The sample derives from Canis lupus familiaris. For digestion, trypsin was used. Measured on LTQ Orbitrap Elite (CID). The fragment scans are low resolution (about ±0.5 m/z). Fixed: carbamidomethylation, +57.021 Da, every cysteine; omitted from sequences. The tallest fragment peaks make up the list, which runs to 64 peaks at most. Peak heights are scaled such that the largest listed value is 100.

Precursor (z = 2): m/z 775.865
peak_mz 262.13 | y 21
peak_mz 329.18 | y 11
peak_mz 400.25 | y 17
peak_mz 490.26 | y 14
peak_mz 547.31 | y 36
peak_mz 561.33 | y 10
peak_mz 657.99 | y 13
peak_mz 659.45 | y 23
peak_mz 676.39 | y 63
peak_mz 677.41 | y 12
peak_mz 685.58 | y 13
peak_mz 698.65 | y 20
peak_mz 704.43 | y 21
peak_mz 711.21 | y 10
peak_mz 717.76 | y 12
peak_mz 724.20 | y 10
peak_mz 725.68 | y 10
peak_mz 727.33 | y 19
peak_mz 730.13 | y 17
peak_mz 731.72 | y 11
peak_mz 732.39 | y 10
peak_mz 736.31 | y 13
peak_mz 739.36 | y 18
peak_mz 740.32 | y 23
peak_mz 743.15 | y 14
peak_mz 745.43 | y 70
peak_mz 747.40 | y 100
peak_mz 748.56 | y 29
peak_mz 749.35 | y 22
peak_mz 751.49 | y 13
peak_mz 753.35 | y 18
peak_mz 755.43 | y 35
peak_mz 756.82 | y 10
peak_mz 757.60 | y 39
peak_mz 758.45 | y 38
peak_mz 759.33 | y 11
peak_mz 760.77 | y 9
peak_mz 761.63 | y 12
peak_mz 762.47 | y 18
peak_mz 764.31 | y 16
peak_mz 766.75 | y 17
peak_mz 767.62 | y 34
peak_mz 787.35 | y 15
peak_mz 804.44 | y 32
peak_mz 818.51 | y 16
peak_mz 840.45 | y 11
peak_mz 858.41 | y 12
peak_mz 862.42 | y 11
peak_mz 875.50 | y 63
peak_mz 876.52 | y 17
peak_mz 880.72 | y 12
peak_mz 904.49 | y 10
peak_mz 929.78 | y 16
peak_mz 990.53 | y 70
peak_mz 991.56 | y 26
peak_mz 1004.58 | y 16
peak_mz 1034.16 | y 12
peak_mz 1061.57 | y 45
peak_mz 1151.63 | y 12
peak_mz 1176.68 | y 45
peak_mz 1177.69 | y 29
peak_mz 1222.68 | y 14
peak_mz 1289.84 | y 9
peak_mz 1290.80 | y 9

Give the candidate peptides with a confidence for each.
FNLDADGAAEFAGPR [near certain, 99%]

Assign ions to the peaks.
747.40 [y7], 990.53 [y10], 676.39 [y6 or b6], 875.50 [y9], 1176.68 [y12], 1061.57 [y11], 547.31 [y5], 804.44 [b8], 1177.69 [y12 isotope], 748.56 [y7 isotope], 991.56 [y10 isotope], 659.45 [y6-NH3 or b6-NH3], 262.13 [b2], 876.52 [y9 isotope], 400.25 [y4], 818.51 [y8], 1004.58 [b10], 787.35 [b8-NH3], 1222.68 [b12], 490.26 [b4], 858.41 [b9-NH3], 1151.63 [b11], 329.18 [y3], 561.33 [b5]

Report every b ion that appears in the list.
b2, b4, b5, b8, b10, b11 and b12.

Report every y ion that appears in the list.
y3, y4, y5, y7, y8, y9, y10, y11 and y12.

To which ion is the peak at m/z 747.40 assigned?
That's y7 at m/z 747.40, in other words the last 7 residues (AEFAGPR), charge 1+.